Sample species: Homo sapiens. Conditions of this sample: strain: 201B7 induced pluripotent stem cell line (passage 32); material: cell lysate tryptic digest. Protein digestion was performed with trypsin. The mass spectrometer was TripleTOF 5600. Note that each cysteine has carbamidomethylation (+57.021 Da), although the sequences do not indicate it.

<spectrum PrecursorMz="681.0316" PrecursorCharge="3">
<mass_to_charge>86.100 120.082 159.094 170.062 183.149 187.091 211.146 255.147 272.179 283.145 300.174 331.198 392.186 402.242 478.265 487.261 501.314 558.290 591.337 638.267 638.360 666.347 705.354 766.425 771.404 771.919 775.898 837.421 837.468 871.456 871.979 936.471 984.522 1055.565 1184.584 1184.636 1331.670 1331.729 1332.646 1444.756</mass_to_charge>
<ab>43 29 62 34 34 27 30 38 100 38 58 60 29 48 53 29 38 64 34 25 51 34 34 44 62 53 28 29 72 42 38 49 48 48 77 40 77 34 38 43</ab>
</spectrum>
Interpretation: WLSLPLFEAFAQHVLNR
Certainty: 99%
Mods: none
Molecular formula: C98H145N25O23
Monoisotopic mass: 2040.0945 Da
Mass error: -10.5 ppm
Explained intensity: 55%
Backbone bonds with an ion: 12 of 16
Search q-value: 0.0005
Source protein: FAST kinase domain-containing protein 4 (TBRG4, Q969Z0)
Location: 344-360
Species: Homo sapiens
Residues the ladder does not order: W1-L2, S3-L4, L15-R17
What each peak is: 120.082 (immonium F), 159.094 (immonium W), 272.179 (a2), 300.174 (b2), 402.242 (y3), 501.314 (y4), 558.290 (PLFEA internal), 638.360 (y5), 666.347 (y11^2), 705.354 (PLFEAF internal), 766.425 (y6), 771.404 (y13^2), 837.468 (y7), 871.456 (y15^2), 984.522 (y8), 1055.565 (y9), 1184.636 (y10), 1331.670 (y11), 1444.756 (y12)